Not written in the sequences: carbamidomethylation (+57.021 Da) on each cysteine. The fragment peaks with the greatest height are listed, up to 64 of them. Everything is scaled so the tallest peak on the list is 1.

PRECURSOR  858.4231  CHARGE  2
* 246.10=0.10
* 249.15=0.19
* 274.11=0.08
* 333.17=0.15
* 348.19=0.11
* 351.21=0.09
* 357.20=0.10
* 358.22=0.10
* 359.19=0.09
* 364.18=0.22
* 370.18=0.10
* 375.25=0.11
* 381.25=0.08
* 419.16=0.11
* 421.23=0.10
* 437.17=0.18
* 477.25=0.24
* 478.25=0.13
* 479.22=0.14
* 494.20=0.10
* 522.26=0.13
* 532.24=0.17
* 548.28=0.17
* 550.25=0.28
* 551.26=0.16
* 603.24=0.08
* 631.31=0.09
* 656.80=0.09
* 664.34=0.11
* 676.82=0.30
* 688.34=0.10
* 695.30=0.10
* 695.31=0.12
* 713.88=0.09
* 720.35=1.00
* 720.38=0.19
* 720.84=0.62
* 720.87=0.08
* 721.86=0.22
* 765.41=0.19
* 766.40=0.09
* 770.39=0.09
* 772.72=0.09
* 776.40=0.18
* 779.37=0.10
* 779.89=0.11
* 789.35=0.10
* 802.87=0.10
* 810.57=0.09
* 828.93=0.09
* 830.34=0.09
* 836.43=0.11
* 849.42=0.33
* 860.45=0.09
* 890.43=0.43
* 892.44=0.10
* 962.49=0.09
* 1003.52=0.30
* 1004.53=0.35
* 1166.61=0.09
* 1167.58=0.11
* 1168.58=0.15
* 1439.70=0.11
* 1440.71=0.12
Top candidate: LYSN[Deamidated]AYLNDLAGCIK, 0.98
PTMs: deamidation on N4
Calculated monoisotopic mass: 1714.8236 Da
Error: +4.7 ppm
Explained intensity: 47%
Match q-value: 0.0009
Source protein: Aldehyde dehydrogenase 1A1 (ALDH1A1, P00352)
Location: 114-128
Taxon: Homo sapiens
Fragment matches:
348.19	int(AYL)
364.18	b3
437.17	int(YSN[Deamidated]A)
477.25	y4
479.22	b4
532.24	b5-H2O
548.28	y5
550.25	b5
676.82	y12 2+
695.31	b6-H2O
720.35	y13 2+
776.40	y7
849.42	prec-H2O 2+
890.43	y8
1003.52	y9
1004.53	y9 iso1
1166.61	y10
1439.70	y13
1440.71	y13 iso1

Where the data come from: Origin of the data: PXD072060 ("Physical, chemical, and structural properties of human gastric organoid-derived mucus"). The study covers Homo sapiens and Sus scrofa domesticus. Digested with trypsin. Measurements were performed with Bruker Daltonics timsTOF series as the instrument.